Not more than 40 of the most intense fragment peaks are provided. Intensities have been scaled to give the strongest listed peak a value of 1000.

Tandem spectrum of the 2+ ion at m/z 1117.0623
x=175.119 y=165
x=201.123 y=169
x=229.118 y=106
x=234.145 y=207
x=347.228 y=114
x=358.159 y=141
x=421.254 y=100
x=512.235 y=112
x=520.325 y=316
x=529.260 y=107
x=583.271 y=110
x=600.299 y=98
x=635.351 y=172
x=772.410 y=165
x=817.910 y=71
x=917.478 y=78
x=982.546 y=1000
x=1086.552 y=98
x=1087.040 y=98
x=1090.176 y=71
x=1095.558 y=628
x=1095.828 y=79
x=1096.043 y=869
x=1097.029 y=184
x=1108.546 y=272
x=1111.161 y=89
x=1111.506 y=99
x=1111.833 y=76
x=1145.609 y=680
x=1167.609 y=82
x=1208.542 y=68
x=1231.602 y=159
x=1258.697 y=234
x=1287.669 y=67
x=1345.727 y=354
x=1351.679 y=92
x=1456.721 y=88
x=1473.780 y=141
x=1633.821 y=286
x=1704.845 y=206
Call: (carb)-DIEKAC(cam)QSIYPLHDVFVR (0.60); alternatively DIEK(carb)AC(cam)QSIYPLHDVFVR (0.40)
Organism: Homo sapiens
Identified fragments, taking the likeliest candidate: y1 175.12; internal-SI 201.12; y3 421.25; b4-NH3 512.24; y4 520.33; b4 529.26; b5-NH3 583.27; b5 600.30; y5 635.35; y6 772.41; y8 982.55; precursor-NH3²⁺ 1108.55; y9 1145.61; y10 1258.70; y11 1345.73; y12 1473.78; y13 1633.82; y14 1704.85

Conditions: organism=Homo sapiens. Nuclear extracts pulled down with allele-specific DNA baits, dimethyl labelled or label-free, digested; nanoLC-MS/MS on Q Exactive. Nuclear proteome by FASP and strong anion exchange fractionation, 4 h gradient. The sample: strain: LoVo. Digest: trypsin. Fragmented by HCD.